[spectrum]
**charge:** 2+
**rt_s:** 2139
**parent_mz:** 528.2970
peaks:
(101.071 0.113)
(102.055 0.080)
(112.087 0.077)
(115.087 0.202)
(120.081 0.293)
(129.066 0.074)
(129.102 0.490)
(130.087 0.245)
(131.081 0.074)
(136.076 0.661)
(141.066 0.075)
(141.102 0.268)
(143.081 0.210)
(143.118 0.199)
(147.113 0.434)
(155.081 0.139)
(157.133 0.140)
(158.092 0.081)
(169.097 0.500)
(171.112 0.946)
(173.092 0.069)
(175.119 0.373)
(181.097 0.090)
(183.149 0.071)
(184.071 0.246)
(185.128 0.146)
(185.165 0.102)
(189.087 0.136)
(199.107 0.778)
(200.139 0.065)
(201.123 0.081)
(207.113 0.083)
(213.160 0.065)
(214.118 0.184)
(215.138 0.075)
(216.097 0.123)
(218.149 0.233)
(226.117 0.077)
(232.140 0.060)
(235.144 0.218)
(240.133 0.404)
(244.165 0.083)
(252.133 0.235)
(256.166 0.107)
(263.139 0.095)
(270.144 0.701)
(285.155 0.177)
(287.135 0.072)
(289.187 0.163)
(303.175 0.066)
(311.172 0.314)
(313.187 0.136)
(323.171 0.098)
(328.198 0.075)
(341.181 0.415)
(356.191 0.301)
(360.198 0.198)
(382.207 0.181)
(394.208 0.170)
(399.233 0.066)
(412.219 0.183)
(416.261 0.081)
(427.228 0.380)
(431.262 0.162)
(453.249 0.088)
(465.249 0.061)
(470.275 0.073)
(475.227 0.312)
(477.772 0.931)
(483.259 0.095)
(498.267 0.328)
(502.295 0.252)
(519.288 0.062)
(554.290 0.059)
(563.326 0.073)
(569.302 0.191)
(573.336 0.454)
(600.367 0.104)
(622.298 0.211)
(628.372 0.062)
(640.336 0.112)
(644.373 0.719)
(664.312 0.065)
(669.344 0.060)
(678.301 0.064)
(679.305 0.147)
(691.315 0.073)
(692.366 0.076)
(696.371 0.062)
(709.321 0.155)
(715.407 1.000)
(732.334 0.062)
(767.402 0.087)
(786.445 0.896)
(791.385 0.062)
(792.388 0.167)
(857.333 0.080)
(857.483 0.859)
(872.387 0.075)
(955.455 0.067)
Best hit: TPAAAAAAAAAAK
Match confidence: 0.99
Could also be: n/a
PTMs: none
Explained intensity: 63%
Bonds covered: 12 of 12
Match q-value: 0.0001
Protein: PWWP domain-containing protein (AXG93_3309s1480, A0A176W5S8)
Position in protein: 11-23
Observed mass: 1054.579 Da
Order taken from the database: none
Marked peaks:
- y1 +K, 147.113
- y2 +A, 218.149
- y3 +A, 289.187
- y5 +AA, 431.262
- y6 +A, 502.295
- y7 +A, 573.336
- y8 +A, 644.373
- y9 +A, 715.407
- y10 +A, 786.445
- y11 +A, 857.483
- y12^2+ +P, 477.772
- b2 +TP, 199.107
- b3 +A, 270.144
- b4 +A, 341.181
- b5 +A, 412.219
- b6 +A, 483.259
- b7 +A, 554.290
- b9 +AA, 696.371
- b10 +A, 767.402
- y1-H2O, 129.102
- y1-NH3, 130.087
- y2-H2O, 200.139
- y2-NH3, 201.123
- b2-H2O, 181.097
- b3-H2O, 252.133
- b4-H2O, 323.171
- b5-H2O, 394.208
- b6-H2O, 465.249
- a2, 171.112
- a4, 313.187
- prec-H2O^2+, 519.288
- int. AA-CO, 115.087
- int. PA-CO, 141.102
- int. AA, 143.081
- int. PA, 169.097
- int. AAA, 214.118
- int. PAA, 240.133
- int. AAAA, 285.155
- int. PAAA, 311.172
- int. PAAAA, 382.207

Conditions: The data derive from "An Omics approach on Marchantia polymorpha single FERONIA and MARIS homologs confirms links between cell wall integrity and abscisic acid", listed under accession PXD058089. In terms of species, the sample is from Marchantia polymorpha. Recorded for this sample: run type: fraction series; material: thallus with rhizoids; pooled conditions: Tak-1, Tak-2, Mpfer-1, Mpmri-1; extract: strong cation exchange fractionation; fraction: SCX fraction 5. The digesting enzyme was trypsin. Spectra were acquired by HCD fragmentation; the instrument was Q Exactive Plus.